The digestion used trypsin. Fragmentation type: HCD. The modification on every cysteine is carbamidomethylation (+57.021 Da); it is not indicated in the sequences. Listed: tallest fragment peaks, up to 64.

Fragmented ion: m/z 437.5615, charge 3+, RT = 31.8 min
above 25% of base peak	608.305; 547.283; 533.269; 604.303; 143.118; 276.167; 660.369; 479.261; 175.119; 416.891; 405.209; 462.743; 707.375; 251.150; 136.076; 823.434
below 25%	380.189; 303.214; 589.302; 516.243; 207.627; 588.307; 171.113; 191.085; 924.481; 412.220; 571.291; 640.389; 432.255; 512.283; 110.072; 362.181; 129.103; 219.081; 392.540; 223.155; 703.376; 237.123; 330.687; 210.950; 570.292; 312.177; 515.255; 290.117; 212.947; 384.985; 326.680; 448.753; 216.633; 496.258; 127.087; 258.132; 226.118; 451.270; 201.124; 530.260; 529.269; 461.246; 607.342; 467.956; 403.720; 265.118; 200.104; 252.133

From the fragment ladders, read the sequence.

The precursor, m/z 437.5615 with charge state 3+, has neutral mass 1309.663 Da.

We read the y series from the C-terminus, starting from water plus a proton (19.018):
y1 175.119: +156.101 = R
y2 276.167: +101.048 = T
y3 405.209: +129.042 = E
y4 533.269: +128.060 = Q
y5 604.303: +71.034 = A
y6 703.376: +99.073 = V
Spacing between the final y ion and MH+: 607.29 = an open gap

b series (read from the N-terminus; start 1.007, a proton):
b2 251.150: +250.143 = possibly H + L/I
b3 380.189: +129.039 = E
b4 479.261: +99.072 = V
b5 608.305: +129.044 = a gap consistent with E
b6 707.375: +99.070 = V

From these steps alone: (250.143 Da)EV(129.044 Da)VAQETR.

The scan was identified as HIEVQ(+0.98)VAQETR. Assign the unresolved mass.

250.143 Da is HI, whose residues add up to 250.143.
129.044 Da is Q(+0.98), whose residues add up to 129.043.
Whole peptide: calculated 1309.663 Da, measured 1309.663.

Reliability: 0.99
Peak assignments: 175.12 [y1 +R]; 276.17 [y2 +T]; 405.21 [y3 +E]; 533.27 [y4 +Q]; 604.30 [y5 +A]; 703.38 [y6 +V]; 251.15 [b2 +HI]; 380.19 [b3 +E]; 479.26 [b4 +V]; 608.31 [b5 +Q(+0.98)]; 707.38 [b6 +V]; 515.26 [y4-H2O]; 516.24 [y4-NH3]; 258.13 [y4-H2O++]; 362.18 [b3-H2O]; 461.25 [b4-H2O]; 223.16 [a2]; 451.27 [a4]; 143.12 [internal VA-CO]; 171.11 [internal VA]; 200.10 [internal AQ]; 110.07 [imm. H]